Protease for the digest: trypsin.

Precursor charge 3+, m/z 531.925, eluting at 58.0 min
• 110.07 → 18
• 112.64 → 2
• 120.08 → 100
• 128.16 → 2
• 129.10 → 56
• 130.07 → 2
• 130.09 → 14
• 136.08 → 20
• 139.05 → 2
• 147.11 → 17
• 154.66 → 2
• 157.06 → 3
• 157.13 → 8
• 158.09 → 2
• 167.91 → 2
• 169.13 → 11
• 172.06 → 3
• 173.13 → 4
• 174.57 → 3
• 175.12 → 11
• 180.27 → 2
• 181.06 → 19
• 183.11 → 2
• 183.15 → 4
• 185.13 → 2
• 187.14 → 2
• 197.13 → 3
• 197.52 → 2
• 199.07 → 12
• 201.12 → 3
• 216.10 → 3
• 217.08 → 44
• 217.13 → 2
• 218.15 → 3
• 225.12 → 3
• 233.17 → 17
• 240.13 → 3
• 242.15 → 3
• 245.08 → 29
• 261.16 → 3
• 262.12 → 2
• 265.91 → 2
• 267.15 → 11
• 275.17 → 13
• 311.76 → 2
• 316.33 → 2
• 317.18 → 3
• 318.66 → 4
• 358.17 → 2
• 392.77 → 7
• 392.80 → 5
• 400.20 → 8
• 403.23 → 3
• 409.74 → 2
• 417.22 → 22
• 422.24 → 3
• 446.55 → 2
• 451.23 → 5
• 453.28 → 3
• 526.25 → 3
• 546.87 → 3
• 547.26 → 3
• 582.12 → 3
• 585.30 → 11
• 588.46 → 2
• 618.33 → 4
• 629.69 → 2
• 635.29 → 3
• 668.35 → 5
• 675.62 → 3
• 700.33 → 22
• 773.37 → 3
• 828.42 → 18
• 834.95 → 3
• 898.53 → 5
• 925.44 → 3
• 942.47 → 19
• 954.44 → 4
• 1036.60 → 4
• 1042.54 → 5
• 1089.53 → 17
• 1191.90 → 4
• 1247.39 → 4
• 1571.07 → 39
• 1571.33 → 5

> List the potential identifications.
DELFFNKDYFGAK (99%)

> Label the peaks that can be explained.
[(120.08, "imm. F"), (129.10, "y1-H2O"), (130.09, "y1-NH3"), (136.08, "imm. Y"), (147.11, "y1"), (201.12, "y2-NH3"), (217.08, "a2"), (218.15, "y2"), (233.17, "internal LF-CO"), (245.08, "b2"), (261.16, "internal LF"), (262.12, "internal FN"), (275.17, "y3"), (422.24, "y4"), (526.25, "precursor-NH3^3+"), (585.30, "y5"), (700.33, "y6"), (828.42, "y7"), (925.44, "y8-NH3"), (942.47, "y8"), (1089.53, "y9")]

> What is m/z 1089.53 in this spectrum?
m/z 1089.53 is due to y9, that is, the last 9 residues (FNKDYFGAK), charge 1+.